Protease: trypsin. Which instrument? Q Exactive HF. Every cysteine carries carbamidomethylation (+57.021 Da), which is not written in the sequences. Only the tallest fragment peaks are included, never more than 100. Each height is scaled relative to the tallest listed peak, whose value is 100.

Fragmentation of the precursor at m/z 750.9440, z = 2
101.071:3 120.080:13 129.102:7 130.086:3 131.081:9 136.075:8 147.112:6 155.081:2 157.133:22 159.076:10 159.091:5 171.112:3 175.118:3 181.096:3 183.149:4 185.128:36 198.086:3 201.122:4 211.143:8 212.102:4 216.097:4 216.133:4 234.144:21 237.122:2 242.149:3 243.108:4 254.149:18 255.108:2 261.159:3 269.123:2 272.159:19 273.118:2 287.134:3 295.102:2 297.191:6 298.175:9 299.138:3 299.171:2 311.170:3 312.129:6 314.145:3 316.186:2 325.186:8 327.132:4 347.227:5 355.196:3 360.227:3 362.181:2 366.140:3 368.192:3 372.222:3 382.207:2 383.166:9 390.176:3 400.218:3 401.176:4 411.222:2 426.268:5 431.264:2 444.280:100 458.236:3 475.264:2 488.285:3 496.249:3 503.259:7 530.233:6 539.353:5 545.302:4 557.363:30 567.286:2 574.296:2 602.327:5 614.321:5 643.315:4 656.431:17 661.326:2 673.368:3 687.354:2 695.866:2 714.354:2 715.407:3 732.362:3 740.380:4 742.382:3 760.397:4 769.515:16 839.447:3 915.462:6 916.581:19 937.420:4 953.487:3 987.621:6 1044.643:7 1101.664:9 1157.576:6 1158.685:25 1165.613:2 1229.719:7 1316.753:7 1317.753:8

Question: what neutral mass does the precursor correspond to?
The m/z less the proton mass (1.00728), all multiplied by 2, is 1499.873 Da.

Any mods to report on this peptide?
No reportable modification.

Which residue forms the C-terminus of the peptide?
K = lysine.

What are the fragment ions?
ion	m/z
imm F	120.080
y1-H2O	129.102
y1-NH3	130.086
int. AS-CO	131.081
y1	147.112
a2	157.133
int. AS	159.076
int. LP-CO	183.149
b2	185.128
int. SAG-H2O	198.086
int. LS	201.122
int. LP	211.143
int. SAG	216.097
y2-H2O	216.133
y2	234.144
int. AGGG	243.108
b3-H2O	254.149
int. FL	261.159
b3	272.159
int. SAGG	273.118
int. ASAG	287.134
int. PLS	298.175
b4-H2O	325.186
y3	347.227
int. FLV	360.227
a5	372.222
b5-H2O	382.207
b5	400.218
y4-H2O	426.268
int. AFLV	431.264
y4	444.280
b7-H2O	496.249
y5-H2O	539.353
y5	557.363
b8-H2O	567.286
y6	656.431
b9-H2O	714.354
b9	732.362
y7	769.515
y8	916.581
y9	987.621
y10	1044.643
y11	1101.664
y12	1158.685
y13	1229.719
y14	1316.753
y14 isotope	1317.753

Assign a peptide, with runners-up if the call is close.
- LASAGGGAFLVLPLSK, probability 0.99

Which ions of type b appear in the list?
b2, b3, b5 and b9.

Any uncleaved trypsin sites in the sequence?
No missed cleavages.

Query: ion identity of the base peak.
The peak at m/z 444.280 is assigned to y4, which represents the last 4 residues (PLSK), charge 1+.